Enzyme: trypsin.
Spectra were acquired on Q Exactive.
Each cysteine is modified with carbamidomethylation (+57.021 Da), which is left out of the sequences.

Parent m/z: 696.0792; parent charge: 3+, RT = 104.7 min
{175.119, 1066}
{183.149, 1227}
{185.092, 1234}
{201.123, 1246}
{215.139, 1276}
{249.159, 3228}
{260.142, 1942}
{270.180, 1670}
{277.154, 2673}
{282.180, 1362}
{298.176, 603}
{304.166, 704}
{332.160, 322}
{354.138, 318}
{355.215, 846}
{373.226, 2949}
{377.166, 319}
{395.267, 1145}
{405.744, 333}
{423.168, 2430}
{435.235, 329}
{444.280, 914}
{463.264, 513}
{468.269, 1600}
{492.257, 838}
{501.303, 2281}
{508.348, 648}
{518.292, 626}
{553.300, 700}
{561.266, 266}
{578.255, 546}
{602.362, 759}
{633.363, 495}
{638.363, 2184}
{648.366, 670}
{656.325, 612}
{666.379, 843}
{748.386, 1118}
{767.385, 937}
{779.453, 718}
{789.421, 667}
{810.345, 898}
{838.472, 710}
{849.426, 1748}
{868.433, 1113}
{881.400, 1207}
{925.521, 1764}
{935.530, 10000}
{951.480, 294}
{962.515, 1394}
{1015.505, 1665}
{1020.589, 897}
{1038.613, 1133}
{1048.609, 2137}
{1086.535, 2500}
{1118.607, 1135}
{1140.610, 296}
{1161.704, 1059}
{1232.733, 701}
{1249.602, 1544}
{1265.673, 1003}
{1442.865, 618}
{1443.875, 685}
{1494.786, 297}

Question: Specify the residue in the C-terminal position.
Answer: Residue: lysine (K).

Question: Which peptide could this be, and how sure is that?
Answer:
- MKLPSSPLALLPSLHGPLSK - fairly high, 90%

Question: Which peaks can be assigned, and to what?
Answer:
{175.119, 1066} ?
{183.149, 1227} ?
{185.092, 1234} int(PS)
{201.123, 1246} int(SL)
{215.139, 1276} ?
{249.159, 3228} ?
{260.142, 1942} b2
{270.180, 1670} ?
{277.154, 2673} ?
{282.180, 1362} int(PLA)
{298.176, 603} int(LPS)
{304.166, 704} ?
{332.160, 322} ?
{354.138, 318} ?
{355.215, 846} b3-H2O
{373.226, 2949} b3
{377.166, 319} ?
{395.267, 1145} int(PLAL)
{405.744, 333} ?
{423.168, 2430} ?
{435.235, 329} int(PSLH)
{444.280, 914} y4
{463.264, 513} b9^2
{468.269, 1600} y9^2
{492.257, 838} int(PSLHG)
{501.303, 2281} y5
{508.348, 648} int(PLALL)
{518.292, 626} ?
{553.300, 700} int(PSSPLA)
{561.266, 266} ?
{578.255, 546} ?
{602.362, 759} ?
{633.363, 495} ?
{638.363, 2184} y6
{648.366, 670} ?
{656.325, 612} ?
{666.379, 843} ?
{748.386, 1118} ?
{767.385, 937} ?
{779.453, 718} ?
{789.421, 667} ?
{810.345, 898} ?
{838.472, 710} y8
{849.426, 1748} ?
{868.433, 1113} ?
{881.400, 1207} ?
{925.521, 1764} b9
{935.530, 10000} y9
{951.480, 294} ?
{962.515, 1394} ?
{1015.505, 1665} ?
{1020.589, 897} b10-H2O
{1038.613, 1133} b10
{1048.609, 2137} y10
{1086.535, 2500} ?
{1118.607, 1135} ?
{1140.610, 296} ?
{1161.704, 1059} y11
{1232.733, 701} y12
{1249.602, 1544} ?
{1265.673, 1003} ?
{1442.865, 618} y14
{1443.875, 685} y14+i
{1494.786, 297} ?